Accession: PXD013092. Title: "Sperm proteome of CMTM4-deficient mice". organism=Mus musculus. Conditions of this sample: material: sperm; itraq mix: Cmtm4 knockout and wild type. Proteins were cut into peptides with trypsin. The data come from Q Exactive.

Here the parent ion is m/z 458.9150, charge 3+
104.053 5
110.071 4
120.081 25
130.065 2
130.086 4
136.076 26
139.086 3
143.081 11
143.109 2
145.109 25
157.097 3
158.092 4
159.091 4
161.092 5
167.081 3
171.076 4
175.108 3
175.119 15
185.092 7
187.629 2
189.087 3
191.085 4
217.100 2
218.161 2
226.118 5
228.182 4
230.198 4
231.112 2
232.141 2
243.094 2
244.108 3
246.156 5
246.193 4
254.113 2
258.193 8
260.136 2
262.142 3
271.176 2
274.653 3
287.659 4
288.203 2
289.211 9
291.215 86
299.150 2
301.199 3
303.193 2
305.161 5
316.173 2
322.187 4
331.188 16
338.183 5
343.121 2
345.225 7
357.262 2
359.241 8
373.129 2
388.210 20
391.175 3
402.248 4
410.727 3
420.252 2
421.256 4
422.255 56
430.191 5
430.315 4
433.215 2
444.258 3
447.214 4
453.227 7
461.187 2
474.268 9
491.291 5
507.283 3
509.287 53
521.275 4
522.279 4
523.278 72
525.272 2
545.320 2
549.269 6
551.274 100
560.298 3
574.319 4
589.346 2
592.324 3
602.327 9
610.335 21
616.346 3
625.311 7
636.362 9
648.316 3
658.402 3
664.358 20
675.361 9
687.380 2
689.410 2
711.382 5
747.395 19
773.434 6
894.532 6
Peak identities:
* 104.053 = imm(M)
* 136.076 = imm(Y)
* 145.109 = whole tag
* 159.091 = imm(W)
* 161.092 = internal-TS-CO
* 171.076 = internal-TS-H2O
* 189.087 = internal-TS
* 291.215 = y1
* 303.193 = a1
* 331.188 = b1
* 388.210 = b2
* 422.255 = y2
* 509.287 = y3
* 523.278 = a3
* 551.274 = b3
* 592.324 = y4-H2O
* 610.335 = y4
* 636.362 = a4
* 664.358 = b4
* 711.382 = y5
* 747.395 = b5-H2O
Call: (itraq4)-WGYLTTSMK(itraq4) (99%)
Modified residues: an iTRAQ 4-plex tag on the N-terminus and an iTRAQ 4-plex tag on K9
Bonds covered: 8 of 8
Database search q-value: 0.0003
From protein: Ciliary microtubule inner protein 1 (Cimip1, Q9DA42)
Protein positions: 41-49
Residues the ladder does not order: none